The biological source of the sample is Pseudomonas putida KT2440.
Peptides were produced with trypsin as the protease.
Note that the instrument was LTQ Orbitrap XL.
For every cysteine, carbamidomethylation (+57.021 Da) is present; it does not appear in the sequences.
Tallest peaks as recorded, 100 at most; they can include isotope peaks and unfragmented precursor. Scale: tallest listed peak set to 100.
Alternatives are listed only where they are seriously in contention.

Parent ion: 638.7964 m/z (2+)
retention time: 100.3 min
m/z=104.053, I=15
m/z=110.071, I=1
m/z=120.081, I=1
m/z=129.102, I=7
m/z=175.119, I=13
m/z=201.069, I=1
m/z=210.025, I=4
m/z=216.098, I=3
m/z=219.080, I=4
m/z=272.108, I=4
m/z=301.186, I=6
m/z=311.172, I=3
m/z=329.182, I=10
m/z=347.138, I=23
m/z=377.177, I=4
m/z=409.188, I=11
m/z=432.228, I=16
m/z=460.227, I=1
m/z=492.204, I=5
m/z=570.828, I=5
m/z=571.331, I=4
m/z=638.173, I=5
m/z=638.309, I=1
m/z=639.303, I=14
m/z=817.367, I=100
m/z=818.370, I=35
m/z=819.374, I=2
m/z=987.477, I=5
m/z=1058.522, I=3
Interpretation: MSAGIPLDDSDR
Reliability: confident
Modified residues: none; Molecular formula: C51H85N15O21S; Bonds covered: 7 of 11; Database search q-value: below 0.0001; Source protein: Gluconokinase (gnuK, Q88HE4); Protein positions: 48-59; Protein's organism: Pseudomonas putida; Precursor neutral mass: 1275.578 Da
Assigned peaks:
  817.367 y(7)
  818.370 y(7) isotope
  347.138 b(4)
  432.228 a(5)
  104.053 M immonium
  175.119 y(1)
  409.188 y(7) 2+
  329.182 internal SAGI
  492.204 y(4)
  987.477 y(9)
  272.108 b(3)-H2O
  377.177 y(3)
  219.080 b(2)
  216.098 internal SAG
  819.374 y(7) 2nd isotope
  201.069 b(2)-H2O
  460.227 b(5)